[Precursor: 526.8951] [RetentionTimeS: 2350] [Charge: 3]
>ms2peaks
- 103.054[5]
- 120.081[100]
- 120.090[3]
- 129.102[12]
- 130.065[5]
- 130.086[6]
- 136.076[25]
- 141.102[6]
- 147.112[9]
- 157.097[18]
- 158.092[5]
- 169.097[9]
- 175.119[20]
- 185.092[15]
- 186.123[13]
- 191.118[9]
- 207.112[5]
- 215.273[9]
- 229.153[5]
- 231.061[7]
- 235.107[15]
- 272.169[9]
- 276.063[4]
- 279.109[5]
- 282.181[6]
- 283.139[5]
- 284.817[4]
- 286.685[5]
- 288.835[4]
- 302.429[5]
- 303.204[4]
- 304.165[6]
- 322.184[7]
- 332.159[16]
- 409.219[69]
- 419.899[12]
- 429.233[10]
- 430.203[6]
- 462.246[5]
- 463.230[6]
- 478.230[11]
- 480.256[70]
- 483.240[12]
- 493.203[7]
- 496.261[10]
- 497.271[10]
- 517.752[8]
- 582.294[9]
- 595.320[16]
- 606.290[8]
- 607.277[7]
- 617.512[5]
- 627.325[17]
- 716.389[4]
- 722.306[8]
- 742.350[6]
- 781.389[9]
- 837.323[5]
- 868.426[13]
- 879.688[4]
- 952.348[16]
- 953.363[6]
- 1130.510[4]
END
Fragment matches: y(1) at 175.119; y(2) at 322.184; y(3) at 409.219; y(4) at 480.256; y(5) at 627.325; y(6) at 742.350; b(5) at 722.306; b(6) at 837.323; b(7) at 952.348; y(1)-NH3 at 158.092; y(4)-H2O at 462.246; y(4)-NH3 at 463.230; b(2)-H2O at 332.159; int(SF-CO) at 207.112; int(DD) at 231.061; int(SF) at 235.107; immonium F at 120.081; immonium Y at 136.076
Candidates:
  YK(cm)EENDDFASFR: more likely than not
Precursor neutral mass: 1577.663 Da

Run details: The sample under study is from Homo sapiens. Experimental condition: material: synovial fluid; clinical group: knee osteoarthritis. Digestion enzyme: trypsin. Spectra were acquired by HCD fragmentation; the instrument was Q Exactive HF-X.